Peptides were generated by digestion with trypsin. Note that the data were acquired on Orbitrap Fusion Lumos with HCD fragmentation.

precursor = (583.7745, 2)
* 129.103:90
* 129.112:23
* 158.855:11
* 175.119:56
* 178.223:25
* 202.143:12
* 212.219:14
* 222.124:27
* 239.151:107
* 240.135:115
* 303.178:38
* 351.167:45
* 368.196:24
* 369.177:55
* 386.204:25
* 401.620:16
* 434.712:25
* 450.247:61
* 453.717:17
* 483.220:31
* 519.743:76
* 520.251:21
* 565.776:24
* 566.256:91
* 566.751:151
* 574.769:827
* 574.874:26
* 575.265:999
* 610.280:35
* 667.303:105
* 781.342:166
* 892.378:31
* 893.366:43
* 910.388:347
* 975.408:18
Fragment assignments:
* 175.119 = y1 +R
* 303.178 = y2 +Q
* 450.247 = y3 +F
* 610.280 = y4 +C[+57.0215]
* 667.303 = y5 +G
* 781.342 = y6 +N
* 910.388 = y7 +E
* 519.743 = y8(2+) +K
* 386.204 = b3 +QKE
* 892.378 = y7-H2O
* 893.366 = y7-NH3
* 239.151 = b2-H2O
* 240.135 = b2-NH3
* 368.196 = b3-H2O
* 369.177 = b3-NH3
* 483.220 = b4-NH3
* 975.408 = b8-NH3
* 574.769 = precursor-H2O(2+)
* 575.265 = precursor-NH3(2+)
Ranked matches:
* QKENGC[+57.0215]FQR [very strong]
Modifications: carbamidomethylation on C6
Calculated mass: 1165.5298 Da
Precursor error: +3.9 ppm
Observed mass: 1165.534 Da
Residues whose order the peaks leave open: none